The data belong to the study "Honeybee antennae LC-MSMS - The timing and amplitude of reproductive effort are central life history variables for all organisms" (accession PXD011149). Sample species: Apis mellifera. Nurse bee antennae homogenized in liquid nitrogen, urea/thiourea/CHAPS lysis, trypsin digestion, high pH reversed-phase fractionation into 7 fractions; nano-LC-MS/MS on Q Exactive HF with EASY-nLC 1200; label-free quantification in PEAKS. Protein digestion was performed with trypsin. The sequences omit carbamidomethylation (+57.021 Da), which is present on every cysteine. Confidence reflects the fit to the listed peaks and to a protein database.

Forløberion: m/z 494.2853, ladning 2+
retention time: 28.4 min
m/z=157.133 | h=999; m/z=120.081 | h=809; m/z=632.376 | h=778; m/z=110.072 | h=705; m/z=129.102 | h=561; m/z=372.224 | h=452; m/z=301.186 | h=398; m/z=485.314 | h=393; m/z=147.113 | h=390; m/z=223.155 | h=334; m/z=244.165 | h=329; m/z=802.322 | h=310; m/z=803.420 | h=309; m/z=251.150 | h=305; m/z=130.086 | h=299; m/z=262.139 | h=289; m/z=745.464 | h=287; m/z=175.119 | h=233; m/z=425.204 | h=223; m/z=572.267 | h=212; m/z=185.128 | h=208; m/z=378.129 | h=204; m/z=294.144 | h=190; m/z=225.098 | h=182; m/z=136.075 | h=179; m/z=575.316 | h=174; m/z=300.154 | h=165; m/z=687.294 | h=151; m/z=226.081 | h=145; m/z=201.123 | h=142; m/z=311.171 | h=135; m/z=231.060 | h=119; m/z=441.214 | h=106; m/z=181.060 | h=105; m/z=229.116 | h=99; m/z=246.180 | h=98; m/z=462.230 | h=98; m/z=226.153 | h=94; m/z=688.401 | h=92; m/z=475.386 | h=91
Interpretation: QNIFLAGPK
How sure: 99%
Other contenders: none
Chemical formula: C46H74N12O12
Mass error: +1.1 ppm
Matched intensity: 41%
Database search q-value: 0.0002
Species: Apis mellifera
Measured neutral mass: 986.556 Da
Assigned peaks:
m/z=157.133 | h=999 | assignment=unknown; m/z=120.081 | h=809 | assignment=imm(F); m/z=632.376 | h=778 | assignment=y(6); m/z=110.072 | h=705 | assignment=unknown; m/z=129.102 | h=561 | assignment=y(1)-H2O; m/z=372.224 | h=452 | assignment=y(4); m/z=301.186 | h=398 | assignment=y(3); m/z=485.314 | h=393 | assignment=unknown; m/z=147.113 | h=390 | assignment=y(1); m/z=223.155 | h=334 | assignment=unknown; m/z=244.165 | h=329 | assignment=y(2); m/z=802.322 | h=310 | assignment=unknown; m/z=803.420 | h=309 | assignment=unknown; m/z=251.150 | h=305 | assignment=unknown; m/z=130.086 | h=299 | assignment=y(1)-NH3; m/z=262.139 | h=289 | assignment=unknown; m/z=745.464 | h=287 | assignment=y(7); m/z=175.119 | h=233 | assignment=unknown; m/z=425.204 | h=223 | assignment=unknown; m/z=572.267 | h=212 | assignment=unknown; m/z=185.128 | h=208 | assignment=unknown; m/z=378.129 | h=204 | assignment=unknown; m/z=294.144 | h=190 | assignment=unknown; m/z=225.098 | h=182 | assignment=b(2)-H2O; m/z=136.075 | h=179 | assignment=unknown; m/z=575.316 | h=174 | assignment=unknown; m/z=300.154 | h=165 | assignment=unknown; m/z=687.294 | h=151 | assignment=unknown; m/z=226.081 | h=145 | assignment=b(2)-NH3; m/z=201.123 | h=142 | assignment=unknown; m/z=311.171 | h=135 | assignment=unknown; m/z=231.060 | h=119 | assignment=unknown; m/z=441.214 | h=106 | assignment=unknown; m/z=181.060 | h=105 | assignment=unknown; m/z=229.116 | h=99 | assignment=unknown; m/z=246.180 | h=98 | assignment=unknown; m/z=462.230 | h=98 | assignment=unknown; m/z=226.153 | h=94 | assignment=y(2)-H2O; m/z=688.401 | h=92 | assignment=unknown; m/z=475.386 | h=91 | assignment=unknown
Probable second peptide in the scan: ALDDFYDK [z=2] - b(2) 185.128 | y(2) 262.139 | b(3) 300.154 | y(3) 425.204 | y(4) 572.267 | y(5) 687.294 | y(6) 802.322